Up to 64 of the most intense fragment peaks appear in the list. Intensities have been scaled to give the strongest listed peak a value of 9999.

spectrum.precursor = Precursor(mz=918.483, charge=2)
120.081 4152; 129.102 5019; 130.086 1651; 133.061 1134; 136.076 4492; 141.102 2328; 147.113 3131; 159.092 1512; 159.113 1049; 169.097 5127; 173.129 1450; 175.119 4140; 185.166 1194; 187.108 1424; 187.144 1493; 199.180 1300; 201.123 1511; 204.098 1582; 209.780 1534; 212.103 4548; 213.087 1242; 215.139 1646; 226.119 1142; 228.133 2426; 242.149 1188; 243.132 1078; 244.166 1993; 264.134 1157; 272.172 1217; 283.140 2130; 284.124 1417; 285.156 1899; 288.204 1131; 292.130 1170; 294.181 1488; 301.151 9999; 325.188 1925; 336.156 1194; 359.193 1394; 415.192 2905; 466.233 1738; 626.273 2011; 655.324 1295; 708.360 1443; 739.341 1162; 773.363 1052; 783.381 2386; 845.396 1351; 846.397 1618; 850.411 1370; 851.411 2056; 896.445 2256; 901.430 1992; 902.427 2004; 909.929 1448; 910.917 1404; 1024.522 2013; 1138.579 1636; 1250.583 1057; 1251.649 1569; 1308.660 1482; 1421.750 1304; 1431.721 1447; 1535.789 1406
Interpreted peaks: 133.061 -> y1 +N | 204.098 -> y2 +A | 301.151 -> y3 +P | 415.192 -> y4 +N | 655.324 -> b5 | 783.381 -> b6 +Q | 1024.522 -> b8 +LQ | 1138.579 -> b9 +N | 1251.649 -> b10 +L | 1308.660 -> b11 +G | 1421.750 -> b12 +I | 1535.789 -> b13 +N | 283.140 -> y3-H2O | 284.124 -> y3-NH3 | 285.156 -> internal NLG | 325.188 -> internal INP | 120.081 -> immonium F
Proposed peptide: FQEHLQLQNLGINPAN [90%]
Calculated monoisotopic mass: 1834.9326 Da
Intensity explained: 31%
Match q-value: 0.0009
From protein: Clathrin heavy chain 1 (CLTC, Q00610)
Taxon: Homo sapiens
Precursor neutral mass: 1834.951 Da
Order taken from the database: F1-L5, L7-Q8

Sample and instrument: Material from Homo sapiens was analysed. Sample conditions: strain: HBMEC (human brain microvascular endothelial cells). Digestion was done with trypsin. Mass spectrometer Q Exactive HF, fragmentation HCD.